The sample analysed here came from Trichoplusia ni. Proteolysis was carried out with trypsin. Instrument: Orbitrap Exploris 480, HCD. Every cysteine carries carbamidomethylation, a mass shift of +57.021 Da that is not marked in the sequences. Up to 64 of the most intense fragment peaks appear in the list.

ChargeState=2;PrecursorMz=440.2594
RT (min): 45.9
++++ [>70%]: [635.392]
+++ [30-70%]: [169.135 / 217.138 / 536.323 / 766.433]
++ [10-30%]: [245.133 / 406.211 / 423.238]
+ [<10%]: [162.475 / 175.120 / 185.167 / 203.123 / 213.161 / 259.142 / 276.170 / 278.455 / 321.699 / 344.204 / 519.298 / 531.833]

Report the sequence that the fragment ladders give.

At charge 2+, a precursor m/z of 440.2594 gives a neutral mass of 878.504 Da.

y ladder, read from the C-terminal end, beginning with water plus a proton (19.018):
y1 175.120: +156.102 = R
y2 276.170: +101.050 = T
y3 423.238: +147.068 = F
y4 536.323: +113.085 = L/I
y5 635.392: +99.069 = V
y6 766.433: +131.041 = M
The gap from the last y ion to the whole peptide (MH+) is 113.08, which corresponds to L/I

We read the b series from the N-terminus, starting from a proton (1.007):
b2 245.133: +244.126 = perhaps F + P, or L/I + M (order unknown)
b3 344.204: +99.071 = V

Peptide matched to the spectrum: IMVIFTR, computed mass 878.505 Da. These steps cannot tell L from I.

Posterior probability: 0.99
Assignments:
175.120 → y1
276.170 → y2
423.238 → y3
536.323 → y4
635.392 → y5
766.433 → y6
245.133 → b2
344.204 → b3
259.142 → y2-NH3
406.211 → y3-NH3
519.298 → y4-NH3
217.138 → a2
185.167 → int. VI-CO
213.161 → int. VI